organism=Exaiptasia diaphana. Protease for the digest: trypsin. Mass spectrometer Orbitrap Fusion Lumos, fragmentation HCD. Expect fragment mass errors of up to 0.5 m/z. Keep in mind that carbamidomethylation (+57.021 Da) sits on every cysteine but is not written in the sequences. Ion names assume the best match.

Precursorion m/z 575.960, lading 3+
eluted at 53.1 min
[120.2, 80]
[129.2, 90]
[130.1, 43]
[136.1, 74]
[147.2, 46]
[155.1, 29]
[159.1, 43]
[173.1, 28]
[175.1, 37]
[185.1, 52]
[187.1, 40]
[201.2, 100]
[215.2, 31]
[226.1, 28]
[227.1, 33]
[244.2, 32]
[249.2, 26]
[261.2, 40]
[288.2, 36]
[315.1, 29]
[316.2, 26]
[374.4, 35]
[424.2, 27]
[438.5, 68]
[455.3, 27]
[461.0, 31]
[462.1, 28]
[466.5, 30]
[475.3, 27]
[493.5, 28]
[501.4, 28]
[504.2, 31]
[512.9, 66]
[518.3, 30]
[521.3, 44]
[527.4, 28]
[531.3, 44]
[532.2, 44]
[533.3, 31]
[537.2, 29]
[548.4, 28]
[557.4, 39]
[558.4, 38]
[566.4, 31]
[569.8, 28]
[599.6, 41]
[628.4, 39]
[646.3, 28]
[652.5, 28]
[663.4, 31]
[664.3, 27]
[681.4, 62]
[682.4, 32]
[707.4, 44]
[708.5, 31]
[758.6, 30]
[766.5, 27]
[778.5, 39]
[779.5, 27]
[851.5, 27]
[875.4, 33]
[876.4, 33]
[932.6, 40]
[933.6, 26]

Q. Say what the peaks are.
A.
m/z 147.2: y1
m/z 261.2: y2
m/z 374.4: y3
m/z 521.3: y4
m/z 707.4: y5
m/z 778.5: y6
m/z 875.4: y7
m/z 932.6: y8
m/z 652.5: y12++
m/z 537.2: b5
m/z 681.4: b7
m/z 851.5: b9
m/z 129.2: y1-H2O
m/z 501.4: b11-H2O++
m/z 120.2: F immonium
m/z 159.1: W immonium
m/z 682.4: b7 13C
m/z 933.6: y8 13C

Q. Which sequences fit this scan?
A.
* IGHDNSGIGPAWFLNK (prob. 99%)